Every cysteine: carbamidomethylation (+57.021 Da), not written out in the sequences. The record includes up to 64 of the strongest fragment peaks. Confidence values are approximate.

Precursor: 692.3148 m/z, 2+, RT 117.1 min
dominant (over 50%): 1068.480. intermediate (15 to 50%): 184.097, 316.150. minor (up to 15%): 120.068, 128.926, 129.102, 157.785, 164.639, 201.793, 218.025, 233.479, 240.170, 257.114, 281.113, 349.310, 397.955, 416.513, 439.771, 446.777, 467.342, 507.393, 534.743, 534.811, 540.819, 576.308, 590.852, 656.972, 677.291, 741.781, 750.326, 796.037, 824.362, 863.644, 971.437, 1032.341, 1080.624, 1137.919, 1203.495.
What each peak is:
677.291 → y6
824.362 → y7 +F
971.437 → y8 +F
1068.480 → y9 +P
534.743 → y9^2
316.150 → b2 +SK[+100.0160]
129.102 → y1-H2O
750.326 → internal-PFFWGD
Sequence: SK[+100.0160]PFFWGDGDK
How sure: 0.90
Modifications: succinylation on K2; Calculated monoisotopic mass: 1382.6143 Da; Matched intensity: 54%; Backbone bonds with an ion: 4 of 10; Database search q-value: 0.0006; Species: Saccharomyces cerevisiae

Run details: The sample derives from Saccharomyces cerevisiae. The sample: material: mitochondria (mitoplasts); genotype: wild type; extract: anti-succinyllysine enrichment. Proteins were cut into peptides with trypsin. MS2 spectra: HCD, acquired on LTQ Orbitrap Elite.